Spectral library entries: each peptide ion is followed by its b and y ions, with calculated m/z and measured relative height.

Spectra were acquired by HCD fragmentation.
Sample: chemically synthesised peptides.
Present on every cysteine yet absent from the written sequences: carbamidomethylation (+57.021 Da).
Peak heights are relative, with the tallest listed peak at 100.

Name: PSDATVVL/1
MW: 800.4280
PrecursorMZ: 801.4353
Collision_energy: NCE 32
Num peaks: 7
185.0921 12 b2
231.1703 5 y2
300.1190 100 b3
371.1561 95 b4
472.2038 83 b5
571.2722 64 b6
670.3406 22 b7

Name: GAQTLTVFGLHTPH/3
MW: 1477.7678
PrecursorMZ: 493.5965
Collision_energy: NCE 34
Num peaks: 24
129.0659 68 b2
156.0768 100 y1
246.1217 25 y4++
253.1295 96 y2
257.1244 21 b3
302.6637 7 y5++
331.1745 22 y6++
354.1772 27 y3
358.1721 13 b4
404.7086 85 y7++
454.2429 33 y8++
471.2562 1 b5
491.2361 25 y4
504.7667 38 y9++
561.3087 12 y10++
604.3202 7 y5
611.8326 4 y11++
661.3416 39 y6
662.3564 11 b13++
711.3804 4 y13++
808.4100 56 y7
907.4785 13 y8
1008.5261 16 y9
1121.6102 2 y10

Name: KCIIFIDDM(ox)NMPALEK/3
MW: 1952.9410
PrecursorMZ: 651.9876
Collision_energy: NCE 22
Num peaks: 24
138.5813 2 y2++
147.1128 15 y1
276.1554 23 y2
389.2395 6 y3
475.2277 12 y8++
503.2573 4 b8++
515.3010 16 b4
532.7412 12 y9++
557.3293 100 y5
590.2546 15 y10++
633.7965 35 b10++
646.7967 6 y11++
662.3694 41 b5
688.3698 20 y6
699.3167 27 b11++
720.3309 15 y12++
775.4535 28 b6
776.8729 6 y13++
783.3617 5 b13++
802.4128 33 y7
839.9037 21 b14++
890.4804 21 b7
1005.5074 11 b8
1179.5021 15 y10